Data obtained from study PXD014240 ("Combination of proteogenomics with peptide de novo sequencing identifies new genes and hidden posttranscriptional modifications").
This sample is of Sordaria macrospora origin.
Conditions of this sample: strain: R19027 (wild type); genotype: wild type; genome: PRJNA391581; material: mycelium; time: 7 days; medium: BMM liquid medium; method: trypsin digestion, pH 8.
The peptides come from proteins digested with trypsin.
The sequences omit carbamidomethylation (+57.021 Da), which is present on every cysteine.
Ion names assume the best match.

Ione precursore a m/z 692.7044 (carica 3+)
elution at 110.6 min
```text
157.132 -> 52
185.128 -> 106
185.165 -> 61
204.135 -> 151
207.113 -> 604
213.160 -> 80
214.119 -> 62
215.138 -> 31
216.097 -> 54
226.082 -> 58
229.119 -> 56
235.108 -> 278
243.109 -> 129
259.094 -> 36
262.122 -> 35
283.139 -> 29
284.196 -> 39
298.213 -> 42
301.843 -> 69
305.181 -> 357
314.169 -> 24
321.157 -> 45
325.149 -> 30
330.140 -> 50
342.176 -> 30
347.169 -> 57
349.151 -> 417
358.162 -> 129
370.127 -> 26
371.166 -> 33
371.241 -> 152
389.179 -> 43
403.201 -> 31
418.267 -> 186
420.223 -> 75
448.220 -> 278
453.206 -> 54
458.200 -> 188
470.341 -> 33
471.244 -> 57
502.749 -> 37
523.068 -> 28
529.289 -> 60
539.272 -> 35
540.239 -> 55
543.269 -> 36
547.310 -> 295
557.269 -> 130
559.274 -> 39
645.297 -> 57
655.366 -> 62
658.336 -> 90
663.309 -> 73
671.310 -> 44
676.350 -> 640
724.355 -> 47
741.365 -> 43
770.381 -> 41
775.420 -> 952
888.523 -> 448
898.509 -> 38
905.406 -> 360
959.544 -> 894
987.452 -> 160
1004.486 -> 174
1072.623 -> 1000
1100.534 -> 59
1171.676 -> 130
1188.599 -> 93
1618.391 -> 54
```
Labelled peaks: y2 +GK = 204.135, y3 +T = 305.181, y4 +L = 418.267, y5 +E = 547.310, y6 +E = 676.350, y7 +V = 775.420, y9 +AI = 959.544, y10 +L = 1072.623, b2 +SF = 235.108, b3 +N = 349.151, b4 +V = 448.220, b6 +SQ = 663.309, b8 +NQ = 905.406, b9 +V = 1004.486, b11 +LA = 1188.599, y6-H2O = 658.336, b6-H2O = 645.297, b9-NH3 = 987.452, b10-NH3 = 1100.534, a2 = 207.113, a3 = 321.157, a4 = 420.223, LA-CO internal = 157.132, LA internal = 185.128, VL-CO internal = 185.165, VL internal = 213.160, NV internal = 214.119, LT internal = 215.138, SQ internal = 216.097, VE internal = 229.119, QN internal = 243.109, EE internal = 259.094, VLA internal = 284.196, LAI internal = 298.213, SQN internal = 330.140, NQV internal = 342.176, VEE internal = 358.162, QNQ internal = 371.166, SQNQ internal = 458.200, IVEE internal = 471.244
Possible sequences: {"SFNVSQNQVLAIVEELTGK": "99%"}
Formula: C91H150N24O31; Precursor error: +0.7 ppm; Intensity explained: 81%; Backbone bonds with an ion: 14 of 18; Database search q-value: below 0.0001; Protein: NmrA-like domain-containing protein (SMACR_07474, A0A8S8ZJ84); Species: Sordaria macrospora; Cleavage: one end was not made by the enzyme